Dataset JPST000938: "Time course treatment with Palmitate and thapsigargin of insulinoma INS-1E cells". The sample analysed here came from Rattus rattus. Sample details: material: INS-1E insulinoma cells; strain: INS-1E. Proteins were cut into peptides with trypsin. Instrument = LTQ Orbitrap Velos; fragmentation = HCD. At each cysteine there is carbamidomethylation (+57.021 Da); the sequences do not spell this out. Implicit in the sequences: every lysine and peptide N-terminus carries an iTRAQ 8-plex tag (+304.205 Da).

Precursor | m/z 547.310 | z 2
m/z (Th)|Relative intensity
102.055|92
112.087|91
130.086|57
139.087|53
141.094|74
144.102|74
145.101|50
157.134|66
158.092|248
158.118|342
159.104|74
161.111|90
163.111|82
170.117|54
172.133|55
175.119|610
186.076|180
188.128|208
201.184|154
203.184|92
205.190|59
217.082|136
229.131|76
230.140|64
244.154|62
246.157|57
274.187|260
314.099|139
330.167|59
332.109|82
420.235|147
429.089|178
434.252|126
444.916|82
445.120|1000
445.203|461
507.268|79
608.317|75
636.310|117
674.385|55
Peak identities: 175.119 [y1], 158.092 [y1-NH3], 420.235 [b1], 636.310 [b3], 102.055 [imm E], 112.087 [imm R-NH3], 507.268 [b2], 229.131 [y2-NH3], 608.317 [a3], 330.167 [int(SEL)], 246.157 [y2], 674.385 [y6]
Assignment: DSELVAR (high)
Monoisotopic mass: 1092.6082 Da | Backbone bonds with an ion: 5 of 6 | Source protein: Sphingosine-1-phosphate phosphatase 2 (Sgpp2, A0ABK0LUJ0) | Residues the ladder does not order: L4-V5